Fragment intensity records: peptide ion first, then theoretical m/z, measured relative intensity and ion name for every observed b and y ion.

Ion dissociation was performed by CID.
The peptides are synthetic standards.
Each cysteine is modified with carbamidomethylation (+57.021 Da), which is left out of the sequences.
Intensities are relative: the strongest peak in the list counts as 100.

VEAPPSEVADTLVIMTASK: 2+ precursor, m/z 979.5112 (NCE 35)
1658.867 [1.0] (y16) | 1561.814 [3.0] (y15) | 1421.752 [1.0] (b14) | 1308.668 [2.0] (b13) | 1248.687 [5.0] (y12) |
1149.618 [5.0] (y11) | 1078.581 [3.0] (y10) | 963.554 [2.0] (y9) | 880.441 [2.0] (b9) | 865.456 [29.0] (y17²⁺) |
862.507 [1.0] (y8) | 829.937 [100.0] (y16²⁺) | 809.404 [3.0] (b8) | 781.411 [1.0] (y15²⁺) | 749.423 [2.0] (y7) |
710.336 [4.0] (b7) | 650.354 [4.0] (y6) | 581.293 [1.0] (b6) | 537.270 [3.0] (y5) | 406.230 [1.0] (y4)

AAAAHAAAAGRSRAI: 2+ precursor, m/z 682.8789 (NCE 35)
943.543 [20.0] (y10) | 919.486 [16.0] (b11) | 872.506 [20.0] (y9) | 801.469 [8.0] (y8) | 730.432 [4.0] (y7) |
706.363 [12.0] (b9) | 659.395 [16.0] (y6) | 647.360 [8.0] (y14²⁺) | 635.326 [40.0] (b8) | 617.332 [52.0] (b14²⁺) |
611.842 [12.0] (y13²⁺) | 581.813 [100.0] (b13²⁺) | 576.323 [8.0] (y12²⁺) | 564.289 [28.0] (b7) | 540.805 [20.0] (y11²⁺) |
493.252 [40.0] (b6) | 446.272 [20.0] (y4) | 422.215 [36.0] (b5)

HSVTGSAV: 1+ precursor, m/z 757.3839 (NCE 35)
640.305 [100.0] (b7) | 620.325 [10.0] (y7) | 569.268 [51.0] (b6) | 533.293 [39.0] (y6) | 482.236 [17.0] (b5) |
434.225 [15.0] (y5) | 425.214 [17.0] (b4) | 333.177 [3.0] (y4) | 324.167 [21.0] (b3) | 276.155 [21.0] (y3) |
225.098 [13.0] (b2)

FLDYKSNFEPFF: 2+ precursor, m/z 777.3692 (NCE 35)
1388.652 [3.5] (b11) | 1293.579 [14.0] (y10) | 1178.552 [5.3] (y9) | 1144.531 [100.0] (b9) | 1015.488 [28.1] (y8) |
887.393 [8.8] (y7) | 868.420 [5.3] (b7) | 754.377 [10.5] (b6) | 703.835 [7.0] (y11²⁺) | 694.830 [49.1] (b11²⁺) |
686.318 [14.0] (y5) | 667.345 [31.6] (b5) | 621.295 [12.3] (b10²⁺) | 539.250 [17.5] (y4) | 410.207 [47.4] (y3) |
376.187 [5.3] (b3) | 313.155 [8.8] (y2)

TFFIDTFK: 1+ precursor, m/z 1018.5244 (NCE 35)
917.477 [13.0] (y7) | 872.419 [39.0] (b7) | 770.408 [100.0] (y6) | 725.350 [45.0] (b6) | 624.303 [33.0] (b5) |
623.340 [56.0] (y5) | 510.256 [76.0] (y4) | 509.276 [15.0] (b4) | 396.192 [41.0] (b3) | 395.229 [70.0] (y3) |
294.181 [4.0] (y2)

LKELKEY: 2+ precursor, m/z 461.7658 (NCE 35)
809.440 [7.0] (y6) | 741.451 [18.0] (b6) | 681.345 [100.0] (y5) | 612.408 [12.0] (b5) | 552.303 [23.0] (y4) |
484.313 [8.0] (b4) | 439.219 [22.0] (y3) | 405.224 [46.0] (y6²⁺) | 371.229 [35.0] (b3) | 311.124 [3.0] (y2) |
242.186 [29.0] (b2) | 182.081 [17.0] (y1)

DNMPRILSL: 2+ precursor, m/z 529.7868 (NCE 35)
927.472 [15.0] (b8) | 840.440 [52.0] (b7) | 829.496 [15.0] (y7) | 727.356 [8.0] (b6) | 698.456 [100.0] (y6) |
614.271 [4.0] (b5) | 601.403 [3.0] (y5) | 472.273 [2.0] (y8²⁺) | 464.239 [29.0] (b8²⁺) | 458.170 [1.0] (b4) |
445.302 [4.0] (y4) | 420.723 [4.0] (b7²⁺) | 415.252 [12.0] (y7²⁺) | 361.118 [20.0] (b3) | 349.732 [1.0] (y6²⁺) |
332.218 [4.0] (y3) | 230.077 [38.0] (b2) | 219.134 [29.0] (y2)

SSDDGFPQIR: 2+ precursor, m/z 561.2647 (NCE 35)
947.458 [12.0] (y8) | 834.326 [2.0] (b8) | 832.431 [7.0] (y7) | 717.404 [14.0] (y6) | 706.268 [1.0] (b7) |
660.383 [9.0] (y5) | 609.215 [34.0] (b6) | 517.749 [2.0] (y9²⁺) | 513.314 [100.0] (y4) | 474.233 [5.0] (y8²⁺) |
462.147 [3.0] (b5) | 416.262 [3.0] (y3) | 405.125 [8.0] (b4) | 290.098 [2.0] (b3) | 288.203 [3.0] (y2) |
175.119 [4.0] (y1)

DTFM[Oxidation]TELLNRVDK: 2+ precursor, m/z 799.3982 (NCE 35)
1451.683 [25.0] (b12) | 1336.657 [16.7] (b11) | 1087.611 [25.0] (y9) | 986.563 [16.7] (y8) | 857.520 [33.3] (y7) |
744.436 [33.3] (y6) | 741.885 [100.0] (y12²⁺) | 726.345 [8.3] (b12²⁺) | 691.361 [25.0] (y11²⁺) | 668.832 [16.7] (b11²⁺) |
631.352 [33.3] (y5) | 617.827 [16.7] (y10²⁺) | 517.309 [8.3] (y4) | 511.186 [8.3] (b4)

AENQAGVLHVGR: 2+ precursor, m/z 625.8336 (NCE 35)
1076.548 [7.0] (b11) | 1050.580 [7.0] (y10) | 1019.527 [28.0] (b10) | 936.537 [11.0] (y9) | 920.458 [21.0] (b9) |
808.479 [70.0] (y8) | 783.400 [7.0] (b8) | 737.442 [100.0] (y7) | 680.420 [15.0] (y6) | 670.315 [11.0] (b7) |
590.315 [14.0] (y11²⁺) | 581.352 [95.0] (y5) | 571.247 [4.0] (b6) | 525.794 [74.0] (y10²⁺) | 514.226 [18.0] (b5) |
510.267 [10.0] (b10²⁺) | 468.772 [20.0] (y9²⁺) | 468.268 [69.0] (y4) | 460.733 [2.0] (b9²⁺) | 443.188 [10.0] (b4) |
404.743 [3.0] (y8²⁺) | 369.224 [2.0] (y7²⁺) | 340.714 [1.0] (y6²⁺) | 331.209 [23.0] (y3) | 315.130 [6.0] (b3) |
232.140 [21.0] (y2) | 201.087 [5.0] (b2) | 175.119 [1.0] (y1)

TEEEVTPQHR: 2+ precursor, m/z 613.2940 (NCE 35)
1051.469 [9.4] (b9) | 995.490 [11.3] (y8) | 866.448 [13.2] (y7) | 786.352 [5.7] (b7) | 737.405 [17.0] (y6) |
689.299 [7.6] (b6) | 638.337 [86.8] (y5) | 588.251 [32.1] (b5) | 562.770 [5.7] (y9²⁺) | 537.289 [100.0] (y4) |
498.249 [30.2] (y8²⁺) | 489.183 [32.1] (b4) | 360.140 [11.3] (b3) | 312.178 [5.7] (y2) | 231.098 [17.0] (b2)